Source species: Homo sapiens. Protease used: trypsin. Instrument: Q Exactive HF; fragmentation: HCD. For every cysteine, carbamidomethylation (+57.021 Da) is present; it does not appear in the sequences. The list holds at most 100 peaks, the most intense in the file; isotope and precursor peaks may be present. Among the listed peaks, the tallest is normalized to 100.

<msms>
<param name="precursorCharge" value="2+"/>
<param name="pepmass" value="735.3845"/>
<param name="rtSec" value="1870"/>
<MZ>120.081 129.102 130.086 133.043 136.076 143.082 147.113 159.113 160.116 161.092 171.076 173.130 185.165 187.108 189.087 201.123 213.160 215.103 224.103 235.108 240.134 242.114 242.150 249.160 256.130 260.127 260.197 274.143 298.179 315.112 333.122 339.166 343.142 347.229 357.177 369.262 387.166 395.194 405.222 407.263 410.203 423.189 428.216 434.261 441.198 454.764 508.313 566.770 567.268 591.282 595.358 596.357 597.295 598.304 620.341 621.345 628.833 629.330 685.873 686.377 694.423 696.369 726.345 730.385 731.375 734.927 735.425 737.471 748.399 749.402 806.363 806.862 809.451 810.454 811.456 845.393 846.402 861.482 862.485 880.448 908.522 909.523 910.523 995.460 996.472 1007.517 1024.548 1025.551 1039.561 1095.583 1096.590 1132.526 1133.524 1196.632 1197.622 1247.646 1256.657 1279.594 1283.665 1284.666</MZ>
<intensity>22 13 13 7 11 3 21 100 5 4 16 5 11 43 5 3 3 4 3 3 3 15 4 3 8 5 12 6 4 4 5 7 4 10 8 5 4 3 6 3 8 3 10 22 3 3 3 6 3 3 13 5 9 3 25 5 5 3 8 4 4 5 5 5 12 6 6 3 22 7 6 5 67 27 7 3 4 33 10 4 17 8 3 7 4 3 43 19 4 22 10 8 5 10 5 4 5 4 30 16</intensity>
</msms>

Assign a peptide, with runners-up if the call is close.
SVSTAYLQICSLK
Reliability: 99%

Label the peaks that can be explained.
y(1)+ = 147.113, y(2)+ = 260.197, y(3)+ = 347.229, y(5)+ = 620.341, y(6)+ = 748.399, y(7)+ = 861.482, y(8)+ = 1024.548, y(9)+ = 1095.583, y(10)+ = 1196.632, y(11)+ = 1283.665, b(2)+ = 187.108, b(3)+ = 274.143, y(1)-H2O+ = 129.102, y(1)-NH3+ = 130.086, y(6)-H2O+ = 730.385, y(6)-NH3+ = 731.375, y(8)-NH3+ = 1007.517, b(3)-H2O+ = 256.130, b(4)-H2O+ = 357.177, b(5)-H2O+ = 428.216, b(6)-H2O+ = 591.282, a(2)+ = 159.113, int(ST-CO) = 161.092, int(ST-H2O) = 171.076, int(SL-CO) = 173.130, int(ST) = 189.087, int(SL) = 201.123, int(AY) = 235.108, int(LQ) = 242.150, int(STAY) = 423.189, imm C(cam) = 133.043, imm Y = 136.076, a(2)+ isotope = 160.116, y(5)+ isotope = 621.345, y(6)+ isotope = 749.402, y(7)+ isotope = 862.485, y(8)+ isotope = 1025.551, y(9)+ isotope = 1096.590, y(11)+ isotope = 1284.666

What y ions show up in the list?
y1, y2, y3, y5, y6, y7, y8, y9, y10 and y11.

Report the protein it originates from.
Immunoglobulin heavy variable 7-4-1 (IGHV7-4-1, A0A0J9YVY3), residues 94 to 106.